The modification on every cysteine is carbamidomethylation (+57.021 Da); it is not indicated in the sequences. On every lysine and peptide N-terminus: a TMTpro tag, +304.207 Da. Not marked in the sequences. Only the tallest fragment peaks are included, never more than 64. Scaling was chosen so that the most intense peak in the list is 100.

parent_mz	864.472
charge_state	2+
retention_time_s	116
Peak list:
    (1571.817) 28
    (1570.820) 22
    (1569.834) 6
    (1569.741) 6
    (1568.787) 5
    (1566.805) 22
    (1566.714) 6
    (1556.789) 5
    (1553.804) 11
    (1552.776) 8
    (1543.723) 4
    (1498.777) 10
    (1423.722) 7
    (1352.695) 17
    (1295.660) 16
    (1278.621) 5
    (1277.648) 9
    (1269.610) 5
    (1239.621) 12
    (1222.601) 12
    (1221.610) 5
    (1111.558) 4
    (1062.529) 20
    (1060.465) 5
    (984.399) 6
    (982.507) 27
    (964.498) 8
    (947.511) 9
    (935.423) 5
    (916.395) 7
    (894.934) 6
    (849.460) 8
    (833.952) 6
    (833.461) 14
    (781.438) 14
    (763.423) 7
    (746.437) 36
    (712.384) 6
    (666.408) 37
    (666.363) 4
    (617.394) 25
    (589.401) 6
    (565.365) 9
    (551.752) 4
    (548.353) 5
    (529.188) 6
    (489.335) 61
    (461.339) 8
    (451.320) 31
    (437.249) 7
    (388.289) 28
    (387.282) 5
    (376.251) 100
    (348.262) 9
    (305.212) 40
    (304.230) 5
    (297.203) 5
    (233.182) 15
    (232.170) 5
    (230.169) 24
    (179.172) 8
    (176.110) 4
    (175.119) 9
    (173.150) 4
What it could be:
* AIQESNDTNK (confidence 99%)
Modified residues: only the fixed ones
Formula: C60[13C]14H124N16[15N]4O26
Matched intensity: 58%
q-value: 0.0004
Observed mass: 1726.929 Da
Order not fixed by the main ion series: none
Peak labels: b1 = 376.251, b2 = 489.335, cleaved tag = 305.212, y3 = 666.408, b4 = 746.437, y1 = 451.320, y6 = 982.507, b3 = 617.394, b7 = 1062.529, y9 = 1352.695, y4 = 781.438, b5 = 833.461, y8 = 1239.621, y8-NH3 = 1222.601, a1 = 348.262, y2 = 565.365, b6 = 947.511, y6-H2O = 964.498, a2 = 461.339, y4-H2O = 763.423, a3 = 589.401, y8-H2O = 1221.610, y7 = 1111.558

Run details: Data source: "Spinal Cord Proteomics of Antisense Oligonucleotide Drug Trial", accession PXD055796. Sample origin: Homo sapiens. Experimental condition: run type: fraction series; material: spinal cord tissue; extract: high-pH reversed-phase peptide fraction; fraction: 62. Digestion protease: trypsin. Acquired on Orbitrap Astral with HCD.